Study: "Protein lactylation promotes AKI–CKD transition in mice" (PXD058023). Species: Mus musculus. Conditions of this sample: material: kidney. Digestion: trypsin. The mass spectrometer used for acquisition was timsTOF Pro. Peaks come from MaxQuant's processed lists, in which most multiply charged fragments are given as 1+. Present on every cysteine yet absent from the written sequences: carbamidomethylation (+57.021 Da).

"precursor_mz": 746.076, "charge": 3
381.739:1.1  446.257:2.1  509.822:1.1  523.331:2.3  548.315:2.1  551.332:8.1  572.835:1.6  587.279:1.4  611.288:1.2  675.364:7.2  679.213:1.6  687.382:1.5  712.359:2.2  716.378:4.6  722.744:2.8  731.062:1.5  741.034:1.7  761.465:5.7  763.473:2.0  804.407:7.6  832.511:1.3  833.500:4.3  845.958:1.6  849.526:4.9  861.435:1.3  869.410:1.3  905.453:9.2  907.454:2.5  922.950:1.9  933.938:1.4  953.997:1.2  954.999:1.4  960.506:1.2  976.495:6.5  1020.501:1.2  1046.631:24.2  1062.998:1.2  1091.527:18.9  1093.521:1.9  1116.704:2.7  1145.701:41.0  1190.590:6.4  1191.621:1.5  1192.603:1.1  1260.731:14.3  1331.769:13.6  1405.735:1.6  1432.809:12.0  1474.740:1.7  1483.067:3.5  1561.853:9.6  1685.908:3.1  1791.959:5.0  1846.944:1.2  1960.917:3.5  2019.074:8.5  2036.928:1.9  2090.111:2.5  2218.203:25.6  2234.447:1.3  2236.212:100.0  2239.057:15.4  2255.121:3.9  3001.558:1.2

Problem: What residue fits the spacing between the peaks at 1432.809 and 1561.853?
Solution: The spacing comes out at 129.044. That corresponds to glutamate (E), residue mass 129.043.

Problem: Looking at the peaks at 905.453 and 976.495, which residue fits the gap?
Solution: The gap amounts to 71.042; the matching residue is alanine (A) at residue mass 71.037.

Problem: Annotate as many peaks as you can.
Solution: y4 (446.257), y6 +QT (675.364), y7 +E (804.407), y8 +T (905.453), y9 +A (976.495), y10 +D (1091.527), y11 +V (1190.590), y15 (1685.908), b5 (551.332), b7 +PL (761.465), b8 +A (832.511), b9 +K(+86.04) (1046.631), b10 +V (1145.701), b11 +D (1260.731), b12 +A (1331.769), b13 +T (1432.809), b14 +E (1561.853), b18 (2019.074), b19 +A (2090.111), y11-NH3++ (587.279), a5 (523.331), precursor (2236.212)

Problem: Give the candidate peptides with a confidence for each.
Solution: RSPPIPLAK(+86.04)VDATEQTDLAK (strong)

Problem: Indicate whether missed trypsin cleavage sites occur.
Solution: 1, located after R1.

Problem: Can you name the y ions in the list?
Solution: y4, y6, y7, y8, y9, y10, y11 and y15.

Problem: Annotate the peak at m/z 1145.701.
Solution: m/z 1145.701 represents b10, namely the first 10 residues (RSPPIPLAKV), charge 1+.